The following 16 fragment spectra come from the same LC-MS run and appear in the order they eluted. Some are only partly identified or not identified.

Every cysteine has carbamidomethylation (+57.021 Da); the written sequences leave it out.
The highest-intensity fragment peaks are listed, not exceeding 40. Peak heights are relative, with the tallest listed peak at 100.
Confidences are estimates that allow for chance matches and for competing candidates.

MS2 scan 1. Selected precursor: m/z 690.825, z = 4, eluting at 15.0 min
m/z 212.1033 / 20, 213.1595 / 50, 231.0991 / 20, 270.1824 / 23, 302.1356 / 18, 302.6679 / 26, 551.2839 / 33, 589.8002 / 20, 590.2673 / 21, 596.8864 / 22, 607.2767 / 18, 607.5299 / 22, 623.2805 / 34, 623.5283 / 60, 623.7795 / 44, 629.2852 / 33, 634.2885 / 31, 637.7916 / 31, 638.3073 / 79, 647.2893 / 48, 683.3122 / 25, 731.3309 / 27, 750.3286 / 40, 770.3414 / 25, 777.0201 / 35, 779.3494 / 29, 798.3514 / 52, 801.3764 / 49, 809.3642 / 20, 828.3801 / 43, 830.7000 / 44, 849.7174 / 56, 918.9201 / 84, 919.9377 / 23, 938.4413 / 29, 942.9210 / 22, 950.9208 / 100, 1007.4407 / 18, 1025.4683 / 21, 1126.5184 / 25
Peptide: VLGPGSGPGHPAGHHQM[+15.9949]TSHYSTSSTR selected as M+1, probability 0.95
Formula: C115H175N39O39S
Monoisotopic mass: 2758.2630 Da
Matched intensity: 67%
Residues whose order the peaks leave open: V1-L2, P8-H10, P11-M17, T23-R27
Assignments: 950.92 is y17++, 918.92 is y17-CH4SO++, 638.31 is y6, 623.53 is y24++++ 13C, 849.72 is y25+++, 798.35 is y23+++, 213.16 is b2, 801.38 is y7, 830.70 is y24+++, 623.78 is y24++++ 13C2, 750.33 is y21+++, 623.28 is y24++++, 551.28 is y5, 634.29 is y17+++, 779.35 is y22+++, 938.44 is y8, 731.33 is y20+++, 1126.52 is y10, 270.18 is b3, 1025.47 is y9, 212.10 is int GPG, 1007.44 is y9-H2O

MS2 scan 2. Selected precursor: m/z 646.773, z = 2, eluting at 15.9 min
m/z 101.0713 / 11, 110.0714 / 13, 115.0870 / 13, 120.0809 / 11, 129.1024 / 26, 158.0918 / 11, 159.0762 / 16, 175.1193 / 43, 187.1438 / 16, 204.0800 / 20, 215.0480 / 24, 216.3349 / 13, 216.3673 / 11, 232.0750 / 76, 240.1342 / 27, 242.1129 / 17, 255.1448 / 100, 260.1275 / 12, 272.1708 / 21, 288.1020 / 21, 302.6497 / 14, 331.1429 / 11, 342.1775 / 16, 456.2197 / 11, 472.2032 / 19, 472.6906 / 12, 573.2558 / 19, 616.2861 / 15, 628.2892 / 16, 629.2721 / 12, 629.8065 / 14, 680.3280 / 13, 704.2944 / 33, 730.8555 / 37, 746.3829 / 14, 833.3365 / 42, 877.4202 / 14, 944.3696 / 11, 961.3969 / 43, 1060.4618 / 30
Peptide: ACVQEMTCHR selected as M+1, probability 0.99
Formula: C49H82N18O17S3
Monoisotopic mass: 1290.5267 Da
Matched intensity: 44%
Residues whose order the peaks leave open: A1-C2, C8-H9
Assignments: 232.08 is b2, 175.12 is y1, 961.40 is y7, 833.34 is y6, 704.29 is y5, 1060.46 is y8, 204.08 is a2, 573.26 is y4, 472.20 is y3, 110.07 is Imm-H, 472.69 is y7-NH3++, 944.37 is y7-NH3, 158.09 is y1-NH3, 331.14 is b3, 101.07 is Imm-Q

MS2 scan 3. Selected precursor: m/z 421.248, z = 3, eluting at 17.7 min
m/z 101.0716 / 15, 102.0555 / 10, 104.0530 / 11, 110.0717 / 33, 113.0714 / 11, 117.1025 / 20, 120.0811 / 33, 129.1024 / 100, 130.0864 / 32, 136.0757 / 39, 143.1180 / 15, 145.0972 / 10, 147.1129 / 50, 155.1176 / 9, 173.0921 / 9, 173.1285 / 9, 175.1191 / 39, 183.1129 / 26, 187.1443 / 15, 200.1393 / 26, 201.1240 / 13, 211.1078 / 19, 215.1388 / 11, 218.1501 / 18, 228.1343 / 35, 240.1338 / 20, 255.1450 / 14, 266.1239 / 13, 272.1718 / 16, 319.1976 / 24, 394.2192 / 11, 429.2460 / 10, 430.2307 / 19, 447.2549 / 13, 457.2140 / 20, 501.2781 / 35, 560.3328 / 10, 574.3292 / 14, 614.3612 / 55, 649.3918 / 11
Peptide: AKTLTANIQTAK selected as M+2, probability 0.70 or AKTLTAN[+0.9840]IQTAK selected as M+1, probability 0.15
Deamidation and a 13C precursor both add about 1 Da.
Assignments, assuming the first: 129.10 is y1-H2O, 147.11 is y1, 130.09 is y1-NH3, 183.11 is b2-NH3, 200.14 is b2, 319.20 is y3, 430.23 is y4-NH3, 218.15 is y2, 101.07 is Imm-Q, 201.12 is y2-NH3, 447.25 is y4, 429.25 is y4-H2O

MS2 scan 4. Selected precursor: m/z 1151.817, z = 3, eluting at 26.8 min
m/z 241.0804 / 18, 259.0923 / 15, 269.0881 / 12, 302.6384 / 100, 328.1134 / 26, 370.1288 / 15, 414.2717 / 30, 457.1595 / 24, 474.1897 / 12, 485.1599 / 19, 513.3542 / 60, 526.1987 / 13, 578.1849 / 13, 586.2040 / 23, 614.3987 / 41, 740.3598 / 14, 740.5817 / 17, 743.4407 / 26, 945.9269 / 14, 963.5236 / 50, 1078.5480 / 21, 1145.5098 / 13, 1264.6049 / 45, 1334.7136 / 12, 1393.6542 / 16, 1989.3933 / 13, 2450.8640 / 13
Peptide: SEGNNEEELGGTPDDEEEQEGEDGYETPLKR selected as M+1, probability 0.55
Assignments: 513.35 is y4, 963.52 is y8, 1264.60 is y11, 614.40 is y5, 328.11 is int PDD, 743.44 is y6, 1078.55 is y9, 485.16 is b5-NH3, 241.08 is int EE-H2O, 1393.65 is y12, 370.13 is b4-H2O, 259.09 is int EE, 945.93 is y16-H2O++

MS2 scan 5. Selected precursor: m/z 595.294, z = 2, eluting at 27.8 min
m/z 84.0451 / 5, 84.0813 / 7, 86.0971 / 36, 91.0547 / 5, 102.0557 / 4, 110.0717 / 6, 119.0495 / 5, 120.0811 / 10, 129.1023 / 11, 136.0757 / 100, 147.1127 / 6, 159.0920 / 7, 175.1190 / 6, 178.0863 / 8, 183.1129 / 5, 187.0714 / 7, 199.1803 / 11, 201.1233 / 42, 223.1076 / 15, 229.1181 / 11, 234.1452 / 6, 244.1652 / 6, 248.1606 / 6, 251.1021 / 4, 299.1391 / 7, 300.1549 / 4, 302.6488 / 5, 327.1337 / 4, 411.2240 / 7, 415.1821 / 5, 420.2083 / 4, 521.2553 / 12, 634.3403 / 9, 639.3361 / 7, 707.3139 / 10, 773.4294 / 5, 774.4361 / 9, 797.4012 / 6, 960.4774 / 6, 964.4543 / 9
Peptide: YSDAIDLYTK selected as M+1, probability 0.75
Assignments: 136.08 is Imm-Y, 201.12 is int ID-CO, 86.10 is Imm-L/I, 223.11 is a2, 129.10 is y1-H2O, 229.12 is int ID, 411.22 is y3, 639.34 is y5, 187.07 is int DA, 84.08 is Imm-K-NH3, 248.16 is y2, 147.11 is y1, 415.18 is int DAID, 300.15 is int DAI, 251.10 is b2

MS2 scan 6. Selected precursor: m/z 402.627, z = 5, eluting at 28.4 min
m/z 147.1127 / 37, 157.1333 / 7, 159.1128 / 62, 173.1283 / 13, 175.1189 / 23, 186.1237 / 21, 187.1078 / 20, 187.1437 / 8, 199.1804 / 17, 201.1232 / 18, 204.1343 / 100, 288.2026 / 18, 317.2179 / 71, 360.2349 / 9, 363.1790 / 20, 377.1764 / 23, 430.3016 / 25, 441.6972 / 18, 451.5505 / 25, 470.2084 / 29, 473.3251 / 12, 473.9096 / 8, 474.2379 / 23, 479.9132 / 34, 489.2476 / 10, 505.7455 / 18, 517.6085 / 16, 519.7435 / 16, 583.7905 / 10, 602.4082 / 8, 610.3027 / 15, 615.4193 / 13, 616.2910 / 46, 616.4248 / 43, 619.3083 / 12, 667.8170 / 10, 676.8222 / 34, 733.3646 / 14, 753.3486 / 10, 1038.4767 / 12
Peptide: RLCADHEGVKADILILGK selected as M+1, probability 0.99
Formula: C87H150N26O26S
Monoisotopic mass: 2007.0935 Da
Matched intensity: 67%
Residues whose order the peaks leave open: R1-D5
Assignments: 204.13 is y2, 317.22 is y3, 159.11 is y3++, 616.29 is b5, 147.11 is y1, 676.82 is b12++, 470.21 is b8++, 430.30 is y4, 451.55 is b12+++, 377.18 is b6++, 186.12 is y2-H2O, 187.11 is y2-NH3, 441.70 is b7++, 519.74 is b9++, 610.30 is b11-H2O++, 733.36 is b13++, 619.31 is b11++, 1038.48 is b9, 667.82 is b12-H2O++, 489.25 is b13+++, 753.35 is b6, 583.79 is b10++

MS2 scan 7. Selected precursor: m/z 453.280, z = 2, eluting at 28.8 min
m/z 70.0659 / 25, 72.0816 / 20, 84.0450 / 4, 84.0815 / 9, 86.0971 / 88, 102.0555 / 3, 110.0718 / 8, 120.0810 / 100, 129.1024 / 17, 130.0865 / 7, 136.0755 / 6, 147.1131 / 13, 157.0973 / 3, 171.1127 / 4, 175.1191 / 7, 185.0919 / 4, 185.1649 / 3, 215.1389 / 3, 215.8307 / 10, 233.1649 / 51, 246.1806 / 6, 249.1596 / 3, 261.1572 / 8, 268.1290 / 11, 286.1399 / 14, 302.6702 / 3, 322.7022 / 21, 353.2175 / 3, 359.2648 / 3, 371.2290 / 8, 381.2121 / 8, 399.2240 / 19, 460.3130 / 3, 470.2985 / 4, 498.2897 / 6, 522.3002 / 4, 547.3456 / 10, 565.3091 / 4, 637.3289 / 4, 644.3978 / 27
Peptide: FLPSTLVK selected as M+1, probability 0.99
Formula: C44H73N9O11
Monoisotopic mass: 903.5430 Da
Matched intensity: 84%
Residues whose order the peaks leave open: F1-L2
Assignments: 120.08 is Imm-F, 86.10 is Imm-L/I, 233.16 is a2, 644.40 is y6, 70.07 is Imm-P, 322.70 is y6++, 72.08 is Imm-V, 399.22 is int LPST, 129.10 is y1-H2O, 286.14 is int PST, 147.11 is y1, 268.13 is int PST-H2O, 547.35 is y5, 84.08 is Imm-K-NH3, 261.16 is b2, 130.09 is y1-NH3, 498.29 is int PSTLV, 246.18 is y2, 185.09 is int PS, 157.10 is int PS-CO, 359.26 is y3, 215.14 is int TL, 460.31 is y4

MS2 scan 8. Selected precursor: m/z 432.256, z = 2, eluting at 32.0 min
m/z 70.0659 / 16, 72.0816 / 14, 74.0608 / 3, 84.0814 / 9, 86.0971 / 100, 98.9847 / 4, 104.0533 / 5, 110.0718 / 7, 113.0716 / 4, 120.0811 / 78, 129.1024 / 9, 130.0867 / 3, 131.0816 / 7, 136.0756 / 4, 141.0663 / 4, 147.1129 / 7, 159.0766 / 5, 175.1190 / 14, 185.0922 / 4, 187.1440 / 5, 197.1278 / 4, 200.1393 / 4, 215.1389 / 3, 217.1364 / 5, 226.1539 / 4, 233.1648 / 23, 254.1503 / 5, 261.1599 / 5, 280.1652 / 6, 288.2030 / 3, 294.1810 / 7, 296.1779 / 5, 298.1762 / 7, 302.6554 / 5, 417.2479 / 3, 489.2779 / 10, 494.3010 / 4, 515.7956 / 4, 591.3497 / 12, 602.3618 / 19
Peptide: GTLPSLFK selected as M+1, probability 0.75
Assignments: 86.10 is Imm-L/I, 120.08 is Imm-F, 233.16 is int LF-CO, 70.07 is Imm-P, 591.35 is y5, 84.08 is Imm-K-NH3, 129.10 is y1-H2O, 131.08 is a2, 294.18 is y2, 147.11 is y1, 298.18 is int LPS, 280.17 is int LPS-H2O, 261.16 is int LF, 187.14 is int TL-CO, 159.08 is b2, 254.15 is b3-H2O, 296.18 is y5++, 197.13 is int TL-H2O, 141.07 is b2-H2O, 494.30 is y4, 185.09 is int PS, 130.09 is y1-NH3, 215.14 is int TL, 74.06 is Imm-T

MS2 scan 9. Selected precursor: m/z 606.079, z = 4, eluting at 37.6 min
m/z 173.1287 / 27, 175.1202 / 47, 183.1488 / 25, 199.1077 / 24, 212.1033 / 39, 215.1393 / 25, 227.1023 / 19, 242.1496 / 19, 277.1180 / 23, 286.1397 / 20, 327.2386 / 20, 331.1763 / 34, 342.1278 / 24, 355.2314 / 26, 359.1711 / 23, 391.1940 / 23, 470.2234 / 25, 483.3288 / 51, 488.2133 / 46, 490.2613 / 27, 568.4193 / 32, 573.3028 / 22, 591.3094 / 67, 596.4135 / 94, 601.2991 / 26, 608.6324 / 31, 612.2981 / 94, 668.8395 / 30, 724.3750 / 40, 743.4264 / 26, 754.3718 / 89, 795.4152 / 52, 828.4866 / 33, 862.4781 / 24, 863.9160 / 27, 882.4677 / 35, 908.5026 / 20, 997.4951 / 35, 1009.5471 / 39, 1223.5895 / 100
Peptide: KLAIGIPGGFELPEDKYTVSER selected as M+2, probability 0.99
Formula: C110H175N27O34
Monoisotopic mass: 2418.2795 Da
Matched intensity: 74%
Residues whose order the peaks leave open: K1-G5, G8-E11, P13-E14, S20-E21
Assignments: 1223.59 is y10, 612.30 is y10++, 596.41 is b6, 754.37 is y6, 591.31 is y5, 483.33 is b5, 175.12 is y1, 488.21 is int PGGFE, 212.10 is int PGG, 882.47 is y7, 997.50 is y8, 568.42 is a6, 608.63 is y16+++, 668.84 is y11++, 490.26 is y4, 863.92 is y15++, 601.30 is int PGGFEL, 355.23 is int LAIG, 470.22 is int PEDK, 342.13 is int PED, 199.11 is int PE-CO, 277.12 is int FE, 359.17 is int PGGF, 391.19 is y3, 573.30 is y5-H2O, 242.15 is int AIG, 227.10 is int PE

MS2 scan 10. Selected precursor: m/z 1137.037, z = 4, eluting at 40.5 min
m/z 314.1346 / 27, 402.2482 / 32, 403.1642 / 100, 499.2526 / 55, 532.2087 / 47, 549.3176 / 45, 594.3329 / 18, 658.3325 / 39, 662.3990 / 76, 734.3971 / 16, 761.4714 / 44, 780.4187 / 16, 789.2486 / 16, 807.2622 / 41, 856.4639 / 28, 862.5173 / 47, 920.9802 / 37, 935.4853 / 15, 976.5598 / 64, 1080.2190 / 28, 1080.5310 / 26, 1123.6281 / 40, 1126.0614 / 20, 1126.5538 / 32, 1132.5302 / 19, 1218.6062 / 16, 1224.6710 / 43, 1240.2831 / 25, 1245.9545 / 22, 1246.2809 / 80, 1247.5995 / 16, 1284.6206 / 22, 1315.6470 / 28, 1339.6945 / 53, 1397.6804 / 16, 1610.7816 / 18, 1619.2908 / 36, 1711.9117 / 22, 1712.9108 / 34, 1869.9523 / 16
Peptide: CLEECDPESGKPAIYEVEGKHEDGTPFKDTFNTVLFAVGR selected as M+3, probability 0.90
Formula: C199H301N51O67S2
Monoisotopic mass: 4541.1155 Da
Matched intensity: 79%
Residues whose order the peaks leave open: C1-E3, C5-D6, P7-K11, P12-E18, G19-K20, H21-D23, G24-T25, P26-F27, A37-R40
Assignments: 403.16 is b3, 1246.28 is y34+++ 13C, 662.40 is y6, 976.56 is y9, 499.25 is int PESGK, 1339.69 is y12, 862.52 is y8, 532.21 is b4, 549.32 is y5, 761.47 is y7, 1224.67 is y11, 807.26 is b6, 1123.63 is y10, 1619.29 is y29++, 1712.91 is y15 13C, 1126.55 is y20++ 13C, 402.25 is y4, 856.46 is y15++, 314.13 is int PES, 1711.91 is y15, 1245.95 is y34+++, 1126.06 is y20++, 1610.78 is y29-NH3++, 734.40 is y13++, 1869.95 is y17, 789.25 is b6-H2O, 1218.61 is y22++, 935.49 is y17++

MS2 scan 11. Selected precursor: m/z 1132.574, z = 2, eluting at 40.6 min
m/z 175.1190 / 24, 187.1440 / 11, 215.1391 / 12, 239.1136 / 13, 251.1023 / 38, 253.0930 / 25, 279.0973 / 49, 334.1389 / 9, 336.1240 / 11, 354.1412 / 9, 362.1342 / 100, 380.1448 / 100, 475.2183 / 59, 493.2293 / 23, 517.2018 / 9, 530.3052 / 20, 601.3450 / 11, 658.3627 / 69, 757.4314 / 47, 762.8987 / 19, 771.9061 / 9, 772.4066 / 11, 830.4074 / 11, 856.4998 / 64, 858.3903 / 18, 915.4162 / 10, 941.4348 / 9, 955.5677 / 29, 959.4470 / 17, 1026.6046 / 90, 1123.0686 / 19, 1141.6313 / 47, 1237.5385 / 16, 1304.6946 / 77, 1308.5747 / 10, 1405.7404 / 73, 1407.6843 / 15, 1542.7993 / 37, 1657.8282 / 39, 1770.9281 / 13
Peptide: DYTIIDHTYDAVVVGAGGAGLR selected as M+1, probability 0.99
Formula: C100H155N27O33
Monoisotopic mass: 2262.1281 Da
Matched intensity: 94%
Residues whose order the peaks leave open: D1-Y2, G17-L21
Assignments: 380.14 is b3, 362.13 is b3-H2O, 1026.60 is y12, 1304.69 is y14, 1405.74 is y15, 658.36 is y8, 856.50 is y10, 475.22 is b4-H2O, 279.10 is b2, 757.43 is y9, 1141.63 is y13, 1657.83 is y17, 251.10 is a2, 1542.80 is y16, 955.57 is y11, 253.09 is int DH, 175.12 is y1, 493.23 is b4, 530.31 is y6, 762.90 is y16-H2O++, 1123.07 is parent-H2O++, 959.45 is b8, 1237.54 is b10, 1770.93 is y18, 239.11 is int HT, 215.14 is int TI, 187.14 is int TI-CO, 601.35 is y7, 772.41 is y16++ 13C, 1308.57 is b11, 354.14 is int DHT, 517.20 is int DHTY, 941.43 is b8-H2O, 771.91 is y16++

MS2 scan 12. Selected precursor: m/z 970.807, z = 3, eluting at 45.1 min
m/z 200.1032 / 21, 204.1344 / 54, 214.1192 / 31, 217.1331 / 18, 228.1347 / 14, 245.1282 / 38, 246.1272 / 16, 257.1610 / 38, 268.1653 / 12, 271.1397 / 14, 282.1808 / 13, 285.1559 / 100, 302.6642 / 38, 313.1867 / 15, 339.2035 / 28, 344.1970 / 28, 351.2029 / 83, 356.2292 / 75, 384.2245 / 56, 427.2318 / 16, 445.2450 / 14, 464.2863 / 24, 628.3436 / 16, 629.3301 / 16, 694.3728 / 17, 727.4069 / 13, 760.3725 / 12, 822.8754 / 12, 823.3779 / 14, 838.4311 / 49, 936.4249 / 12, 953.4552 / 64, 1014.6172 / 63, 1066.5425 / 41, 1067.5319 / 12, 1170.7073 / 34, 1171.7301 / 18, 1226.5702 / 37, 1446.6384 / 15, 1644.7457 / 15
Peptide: GVGAVPFVTTTM[+15.9949]SPTGYCLDGSTEIFGK selected as M+2, probability 0.90
Formula: C128H198N30O43S2
Monoisotopic mass: 2907.3670 Da
Matched intensity: 74%
Residues whose order the peaks leave open: G1-G3, P6-F7, T9-S13, P14-T15, G16-Y17, G21-S22, T23-E24, G27-K28
Assignments: 285.16 is b4, 351.20 is y3, 356.23 is a5, 953.46 is y9, 384.22 is b5, 204.13 is y2, 838.43 is y8, 1066.54 is y10, 245.13 is int PF, 257.16 is a4, 1226.57 is y11, 214.12 is b3, 344.20 is int VPF, 464.29 is y4, 217.13 is int PF-CO, 694.37 is y6, 628.34 is b7, 1644.75 is y15, 1446.64 is y13, 823.38 is y15++ 13C, 228.13 is int VGA, 445.25 is int PFVT, 727.41 is b8, 268.17 is int AVP, 936.42 is y9-NH3, 822.88 is y15++

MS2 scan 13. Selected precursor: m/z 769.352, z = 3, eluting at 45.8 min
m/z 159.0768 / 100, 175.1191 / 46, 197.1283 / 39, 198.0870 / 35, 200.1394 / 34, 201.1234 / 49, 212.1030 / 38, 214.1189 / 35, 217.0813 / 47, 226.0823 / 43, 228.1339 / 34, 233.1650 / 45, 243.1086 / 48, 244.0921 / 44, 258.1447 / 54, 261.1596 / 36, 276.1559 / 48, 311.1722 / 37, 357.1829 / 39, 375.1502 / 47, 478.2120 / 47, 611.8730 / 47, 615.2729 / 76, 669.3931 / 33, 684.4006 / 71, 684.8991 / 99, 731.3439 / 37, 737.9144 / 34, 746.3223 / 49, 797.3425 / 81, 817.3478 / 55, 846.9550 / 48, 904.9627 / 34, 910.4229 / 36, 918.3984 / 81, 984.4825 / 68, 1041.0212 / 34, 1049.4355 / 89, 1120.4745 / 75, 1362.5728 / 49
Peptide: TGTDLENLVNQAMTAMHSDEK selected as M+1, probability 0.95
Formula: C93H153N27O37S2
Monoisotopic mass: 2304.0362 Da
Matched intensity: 38%
Residues whose order the peaks leave open: T1-G2, T3-D4, L5-V9, N10-Q11, S18-D19, E20-K21
Assignments: 159.08 is b2, 1049.44 is y9, 918.40 is y8, 615.27 is y5, 1120.47 is y10, 817.35 is y7, 258.14 is y2-H2O, 1362.57 is y12, 746.32 is y6, 276.16 is y2, 478.21 is y4, 375.15 is b4

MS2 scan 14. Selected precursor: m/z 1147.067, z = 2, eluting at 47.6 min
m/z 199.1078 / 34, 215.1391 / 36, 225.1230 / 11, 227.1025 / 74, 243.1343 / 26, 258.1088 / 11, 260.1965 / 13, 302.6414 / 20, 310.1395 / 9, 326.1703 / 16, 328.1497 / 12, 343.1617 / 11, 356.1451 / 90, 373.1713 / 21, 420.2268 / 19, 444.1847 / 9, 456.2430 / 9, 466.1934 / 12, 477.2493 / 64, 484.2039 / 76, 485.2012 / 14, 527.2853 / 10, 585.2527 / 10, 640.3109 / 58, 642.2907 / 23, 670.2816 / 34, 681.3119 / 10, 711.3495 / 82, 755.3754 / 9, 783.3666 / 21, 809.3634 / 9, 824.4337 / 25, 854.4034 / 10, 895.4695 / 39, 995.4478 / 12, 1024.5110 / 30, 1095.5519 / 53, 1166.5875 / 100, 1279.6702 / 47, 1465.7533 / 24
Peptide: ELTPEEQWIAAEAIAYGCIK selected as M+1, probability 0.99
Formula: C103H158N24O33S
Monoisotopic mass: 2291.1144 Da
Matched intensity: 88%
Residues whose order the peaks leave open: E1-L2, T3-Q7, I19-K20
Assignments: 1166.59 is y11, 356.15 is int PEE, 711.35 is y6, 484.20 is int PEEQ, 227.10 is int PE, 477.25 is y4, 640.31 is y5, 1095.55 is y10, 1279.67 is y12, 895.47 is y8, 215.14 is a2, 670.28 is int PEEQW, 199.11 is int TP, 1024.51 is y9, 243.13 is b2, 824.43 is y7, 1465.75 is y13, 783.37 is int PEEQWI, 420.23 is y3, 326.17 is b3-H2O, 260.20 is y2, 328.15 is int TPE, 995.45 is b8-H2O, 225.12 is b2-H2O, 258.11 is int EQ, 343.16 is int AAEA, 681.31 is b6-H2O, 809.36 is b7-H2O, 444.18 is int EQW, 310.14 is int TPE-H2O

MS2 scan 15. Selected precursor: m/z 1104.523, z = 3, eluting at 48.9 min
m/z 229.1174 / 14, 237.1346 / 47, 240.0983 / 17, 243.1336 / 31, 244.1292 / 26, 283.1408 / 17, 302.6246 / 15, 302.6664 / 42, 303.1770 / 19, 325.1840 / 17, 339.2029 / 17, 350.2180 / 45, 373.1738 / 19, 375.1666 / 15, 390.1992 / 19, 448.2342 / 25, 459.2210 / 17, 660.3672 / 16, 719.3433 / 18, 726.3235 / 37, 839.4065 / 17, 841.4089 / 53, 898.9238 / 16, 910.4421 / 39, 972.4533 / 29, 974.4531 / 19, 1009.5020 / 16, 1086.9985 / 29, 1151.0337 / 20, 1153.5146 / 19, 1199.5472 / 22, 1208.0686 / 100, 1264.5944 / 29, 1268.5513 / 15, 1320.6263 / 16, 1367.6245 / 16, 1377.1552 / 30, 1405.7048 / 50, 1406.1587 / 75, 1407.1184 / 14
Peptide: SGVEQGPQINQTQFDMIMNFIASGREEGAR selected as M+1, probability 0.75 or SGVEQGPQ[+0.9840]INQTQFDMIMNFIASGREEGAR, probability 0.10
Deamidation and a 13C precursor both add about 1 Da.
Assignments, assuming the first: 1208.07 is y21++, 841.41 is y15++, 1377.16 is y24++, 972.45 is y17++, 1087.00 is y19++, 1264.59 is y22++, 244.13 is b3, 1199.55 is y21-NH3++, 1151.03 is y20++, 303.18 is y3, 373.17 is b4, 719.34 is y13++, 283.14 is int QGP, 339.20 is int PQI, 898.92 is y16++

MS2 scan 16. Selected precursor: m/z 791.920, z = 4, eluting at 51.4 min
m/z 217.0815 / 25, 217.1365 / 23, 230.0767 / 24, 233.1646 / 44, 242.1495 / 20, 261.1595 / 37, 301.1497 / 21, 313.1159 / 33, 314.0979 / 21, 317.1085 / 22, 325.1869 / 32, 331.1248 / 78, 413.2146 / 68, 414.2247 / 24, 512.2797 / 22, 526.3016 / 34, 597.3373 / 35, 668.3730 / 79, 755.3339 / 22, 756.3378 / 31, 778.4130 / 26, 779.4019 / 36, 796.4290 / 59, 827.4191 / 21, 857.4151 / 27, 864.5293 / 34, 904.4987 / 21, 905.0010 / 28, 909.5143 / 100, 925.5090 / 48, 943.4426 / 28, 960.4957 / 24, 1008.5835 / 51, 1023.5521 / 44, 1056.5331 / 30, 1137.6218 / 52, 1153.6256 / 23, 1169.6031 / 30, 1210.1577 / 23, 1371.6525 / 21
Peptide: NSELSN[+0.9840]VLLIRDELSNDLEVLQAALHEK selected as M+1, probability 0.55 or NSELSNVLLIRDELSNDLEVLQAALHEK selected as M+2, probability 0.30
Deamidation and a 13C precursor both add about 1 Da.
Assignments, assuming the first: 909.51 is y8, 668.37 is y6, 331.12 is b3, 413.21 is y3, 796.43 is y7, 1137.62 is y10, 1008.58 is y9, 779.40 is y7-NH3, 597.34 is y5, 526.30 is y4, 313.12 is b3-H2O, 778.41 is y7-H2O, 217.08 is int SE, 230.08 is int ND, 1210.16 is y21++, 1153.63 is y20++, 317.11 is int SND, 314.10 is b3-NH3, 242.15 is int LQ

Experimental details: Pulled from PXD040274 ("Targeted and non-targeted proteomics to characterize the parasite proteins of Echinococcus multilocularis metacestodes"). The origin of the sample is Echinococcus multilocularis. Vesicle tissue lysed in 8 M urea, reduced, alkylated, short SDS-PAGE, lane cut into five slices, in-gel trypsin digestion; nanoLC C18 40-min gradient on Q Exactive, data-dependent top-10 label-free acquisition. The sample: material: metacestode vesicle tissue; method: nanoLC C18, Q Exactive, data-dependent label-free. The digestion used trypsin. Ions fragmented via HCD.